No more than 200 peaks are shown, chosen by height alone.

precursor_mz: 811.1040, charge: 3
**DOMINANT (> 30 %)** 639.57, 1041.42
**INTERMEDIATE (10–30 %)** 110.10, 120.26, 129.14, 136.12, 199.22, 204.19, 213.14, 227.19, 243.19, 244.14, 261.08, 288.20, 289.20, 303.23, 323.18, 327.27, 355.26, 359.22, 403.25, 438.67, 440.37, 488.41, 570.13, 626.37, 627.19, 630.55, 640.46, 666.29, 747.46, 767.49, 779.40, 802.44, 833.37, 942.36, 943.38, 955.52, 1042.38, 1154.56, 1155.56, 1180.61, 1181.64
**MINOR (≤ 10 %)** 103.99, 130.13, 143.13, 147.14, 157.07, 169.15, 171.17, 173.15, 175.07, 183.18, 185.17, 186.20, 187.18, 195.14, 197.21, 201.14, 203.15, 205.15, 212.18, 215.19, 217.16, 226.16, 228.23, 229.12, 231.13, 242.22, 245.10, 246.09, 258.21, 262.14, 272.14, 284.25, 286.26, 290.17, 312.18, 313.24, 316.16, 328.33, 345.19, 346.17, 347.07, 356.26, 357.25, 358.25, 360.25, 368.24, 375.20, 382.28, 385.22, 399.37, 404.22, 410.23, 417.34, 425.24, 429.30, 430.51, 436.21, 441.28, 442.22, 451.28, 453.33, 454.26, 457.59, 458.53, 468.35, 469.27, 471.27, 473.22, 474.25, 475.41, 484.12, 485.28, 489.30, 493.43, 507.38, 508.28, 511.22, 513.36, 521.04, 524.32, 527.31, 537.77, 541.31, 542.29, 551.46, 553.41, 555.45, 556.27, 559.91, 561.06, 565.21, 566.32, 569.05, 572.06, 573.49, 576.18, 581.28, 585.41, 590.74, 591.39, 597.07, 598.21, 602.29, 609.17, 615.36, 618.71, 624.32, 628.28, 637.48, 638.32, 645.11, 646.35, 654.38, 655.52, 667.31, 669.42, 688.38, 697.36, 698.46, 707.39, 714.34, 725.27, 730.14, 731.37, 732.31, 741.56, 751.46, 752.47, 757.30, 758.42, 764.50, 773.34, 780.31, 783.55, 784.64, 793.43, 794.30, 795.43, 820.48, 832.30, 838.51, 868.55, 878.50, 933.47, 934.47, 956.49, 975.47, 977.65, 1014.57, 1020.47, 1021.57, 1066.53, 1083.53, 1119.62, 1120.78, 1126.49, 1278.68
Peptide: GDDGLAHLYVLPPQSTLTIHVGK (prob. 99%)
Modified residues: none; Chemical formula: C110H175N29O33; Monoisotopic mass: 2430.2907 Da; Precursor mass error: -0.2 ppm; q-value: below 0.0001; Neutral mass: 2430.290 Da
What each peak is: 147.14 is y1, 204.19 is y2, 303.23 is y3, 440.37 is y4, 553.41 is y5, 654.38 is y6, 767.49 is y7, 868.55 is y8, 955.52 is y9, 1083.53 is y10, 1180.61 is y11, 590.74 is y11 2+, 639.57 is y12 2+, 666.29 is b7, 779.40 is b8, 942.36 is b9, 1041.42 is b10, 1154.56 is b11, 626.37 is b12 2+, 833.37 is b16 2+, 110.10 is H immonium, 136.12 is Y immonium, 441.28 is y4 13C, 780.31 is b8 13C, 943.38 is b9 13C, 956.49 is y9 13C, 1042.38 is b10 13C, 1155.56 is b11 13C, 1181.64 is y11 13C

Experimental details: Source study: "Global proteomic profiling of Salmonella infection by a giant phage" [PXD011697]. The analysed material came from Salmonella phage SPN3US. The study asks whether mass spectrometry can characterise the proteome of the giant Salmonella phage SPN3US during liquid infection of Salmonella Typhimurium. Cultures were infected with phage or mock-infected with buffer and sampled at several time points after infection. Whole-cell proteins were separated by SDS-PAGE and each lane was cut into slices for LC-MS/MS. The sample: material: cells; medium: M9CA medium with glucose. Peptides were produced with trypsin as the protease. Acquisition was done on Orbitrap Fusion Lumos. MS2 resolution: low (0.5 m/z tolerance).